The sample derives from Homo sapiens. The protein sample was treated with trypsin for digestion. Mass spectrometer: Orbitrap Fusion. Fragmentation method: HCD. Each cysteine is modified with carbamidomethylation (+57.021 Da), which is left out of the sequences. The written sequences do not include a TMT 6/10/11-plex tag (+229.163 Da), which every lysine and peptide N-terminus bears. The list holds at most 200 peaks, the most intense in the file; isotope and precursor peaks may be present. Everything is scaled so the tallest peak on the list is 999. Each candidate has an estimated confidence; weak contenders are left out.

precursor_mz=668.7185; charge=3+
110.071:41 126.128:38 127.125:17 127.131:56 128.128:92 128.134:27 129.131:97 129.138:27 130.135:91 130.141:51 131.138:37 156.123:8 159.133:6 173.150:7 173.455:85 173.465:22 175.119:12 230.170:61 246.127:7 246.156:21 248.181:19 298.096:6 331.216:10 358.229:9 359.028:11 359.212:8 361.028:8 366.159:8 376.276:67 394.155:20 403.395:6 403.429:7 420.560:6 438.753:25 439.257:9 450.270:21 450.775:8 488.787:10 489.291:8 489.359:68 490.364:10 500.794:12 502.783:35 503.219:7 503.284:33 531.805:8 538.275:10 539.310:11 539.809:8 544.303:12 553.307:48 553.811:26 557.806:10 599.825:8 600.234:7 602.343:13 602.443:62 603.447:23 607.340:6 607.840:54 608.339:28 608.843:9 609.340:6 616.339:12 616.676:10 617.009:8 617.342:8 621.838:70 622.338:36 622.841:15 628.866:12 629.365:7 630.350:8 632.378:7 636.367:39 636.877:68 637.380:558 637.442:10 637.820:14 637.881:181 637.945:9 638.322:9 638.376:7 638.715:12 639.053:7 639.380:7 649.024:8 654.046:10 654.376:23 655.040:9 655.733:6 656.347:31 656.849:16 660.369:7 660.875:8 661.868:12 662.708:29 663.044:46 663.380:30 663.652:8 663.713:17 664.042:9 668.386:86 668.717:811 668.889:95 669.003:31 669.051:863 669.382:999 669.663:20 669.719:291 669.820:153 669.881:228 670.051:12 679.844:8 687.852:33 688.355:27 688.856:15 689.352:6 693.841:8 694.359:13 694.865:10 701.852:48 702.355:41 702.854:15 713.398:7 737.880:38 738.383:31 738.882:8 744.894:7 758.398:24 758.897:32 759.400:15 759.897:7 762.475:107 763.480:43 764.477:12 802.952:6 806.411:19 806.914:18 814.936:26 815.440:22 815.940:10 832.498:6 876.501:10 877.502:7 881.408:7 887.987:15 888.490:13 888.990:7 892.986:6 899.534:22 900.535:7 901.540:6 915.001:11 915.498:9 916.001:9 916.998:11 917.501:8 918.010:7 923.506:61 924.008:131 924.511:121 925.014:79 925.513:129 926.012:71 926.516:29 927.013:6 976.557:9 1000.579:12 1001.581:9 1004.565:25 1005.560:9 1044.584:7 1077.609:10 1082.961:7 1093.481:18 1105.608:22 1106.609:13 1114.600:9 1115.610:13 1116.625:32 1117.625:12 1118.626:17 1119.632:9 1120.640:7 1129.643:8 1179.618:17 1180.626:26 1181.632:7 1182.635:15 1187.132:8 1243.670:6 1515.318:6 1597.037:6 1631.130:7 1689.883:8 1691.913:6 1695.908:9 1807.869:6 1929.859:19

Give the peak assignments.
* 376.276 = y1
* 489.359 = y2
* 602.443 = y3
* 762.475 = y4
* 899.534 = y5
* 450.270 = y5(2+)
* 1000.579 = y6
* 500.794 = y6(2+)
* 876.501 = b3
* 438.753 = b3(2+)
* 1004.565 = b4
* 502.783 = b4(2+)
* 1105.608 = b5
* 553.307 = b5(2+)
* 621.838 = b6(2+)
* 701.852 = b7(2+)
* 758.398 = b8(2+)
* 814.936 = b9(2+)
* 544.303 = b5-H2O(2+)
* 1077.609 = a5
* 662.708 = parent-H2O(3+)
* 663.044 = parent-NH3(3+)
* 668.717 = parent(3+)
* 110.071 = imm(H)
* 230.170 = intact tag
* 126.128 = reporter
* 127.125 = reporter
* 127.131 = reporter
* 128.128 = reporter
* 128.134 = reporter
* 129.131 = reporter
* 129.138 = reporter
* 130.135 = reporter
* 130.141 = reporter
* 131.138 = reporter
* 439.257 = b3(2+) isotope
* 450.775 = y5(2+) isotope
* 490.364 = y2 isotope
* 503.284 = b4(2+) isotope
* 553.811 = b5(2+) isotope
* 603.447 = y3 isotope
* 622.338 = b6(2+) isotope
* 622.841 = b6(2+) 2nd isotope
* 663.380 = parent-NH3(3+) isotope
* 663.713 = parent-NH3(3+) 2nd isotope
* 664.042 = parent-NH3(3+) 3rd isotope
* 669.051 = parent(3+) isotope
* 669.382 = parent(3+) 2nd isotope
* 669.719 = parent(3+) 3rd isotope
* 702.355 = b7(2+) isotope
* 702.854 = b7(2+) 2nd isotope
* 758.897 = b8(2+) isotope
* 759.400 = b8(2+) 2nd isotope
* 759.897 = b8(2+) 3rd isotope
* 763.480 = y4 isotope
* 764.477 = y4 2nd isotope
* 815.440 = b9(2+) isotope
* 815.940 = b9(2+) 2nd isotope
* 877.502 = b3 isotope
* 900.535 = y5 isotope
* 901.540 = y5 2nd isotope
* 1001.581 = y6 isotope
* 1005.560 = b4 isotope
* 1106.609 = b5 isotope

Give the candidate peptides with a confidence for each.
KCEQTHCIIK
How sure: 0.99

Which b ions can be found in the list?
b3, b4, b5, b6, b7, b8 and b9.